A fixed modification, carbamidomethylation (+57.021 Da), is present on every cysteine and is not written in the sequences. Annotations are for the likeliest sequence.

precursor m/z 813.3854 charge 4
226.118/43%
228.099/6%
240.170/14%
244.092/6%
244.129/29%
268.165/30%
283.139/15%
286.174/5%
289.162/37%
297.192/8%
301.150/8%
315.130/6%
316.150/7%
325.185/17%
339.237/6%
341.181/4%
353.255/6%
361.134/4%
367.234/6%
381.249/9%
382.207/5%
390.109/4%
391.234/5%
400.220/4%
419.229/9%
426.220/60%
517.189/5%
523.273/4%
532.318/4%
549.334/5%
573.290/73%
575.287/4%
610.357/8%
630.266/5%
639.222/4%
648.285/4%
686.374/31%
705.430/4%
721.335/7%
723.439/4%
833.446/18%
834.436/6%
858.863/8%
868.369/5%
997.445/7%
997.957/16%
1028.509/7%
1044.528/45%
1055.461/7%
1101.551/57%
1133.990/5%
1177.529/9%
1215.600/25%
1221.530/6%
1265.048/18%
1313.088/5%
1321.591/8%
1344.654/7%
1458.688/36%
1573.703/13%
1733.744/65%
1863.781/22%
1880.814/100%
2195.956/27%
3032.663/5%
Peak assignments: y2 (289.162), y3 (426.220), y4 (573.290), y5 (686.374), y6 (833.446), y8 (1044.528), y9 (1101.551), y10 (1215.600), y11 (1344.654), y12 (1458.688), y13 (1573.703), y14 (1733.744), y15 (1880.814), y16^2 (997.445), y18 (2195.956), y19^2 (1133.990), b3 (244.129), b5 (400.220), b7 (610.357), b8 (723.439), y12-NH3^2 (721.335), y14-NH3^2 (858.863), y15-NH3 (1863.781), b3-H2O (226.118), b4-H2O (325.185), b5-H2O (382.207), b8-H2O (705.430), internal-NE (244.092), internal-GPI (268.165), internal-VSV (286.174), internal-SDI (316.150), internal-SVGP (341.181), internal-SASD (361.134), internal-VGPI (367.234), internal-GPIL (381.249), internal-CDN (390.109)
Ranked matches:
  GVSVGPILSSSASDIFCDNENGPNFLFHNR | confident, 99%
Formula: C141H212N40O47S; Calculated monoisotopic mass: 3249.5149 Da; Precursor error: -0.7 ppm; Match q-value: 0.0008; Species: Homo sapiens; Neutral mass: 3249.512 Da; Order taken from the database: G1-S3, V4-G5, P6-I7, S13-D14, P23-N24, N29-R30

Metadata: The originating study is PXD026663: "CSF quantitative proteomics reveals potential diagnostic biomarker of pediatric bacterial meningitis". Source species: Homo sapiens. Enzyme used for proteolysis: trypsin. Instrument = Q Exactive. Charge deconvolution was applied to those fragments whose charge was readable.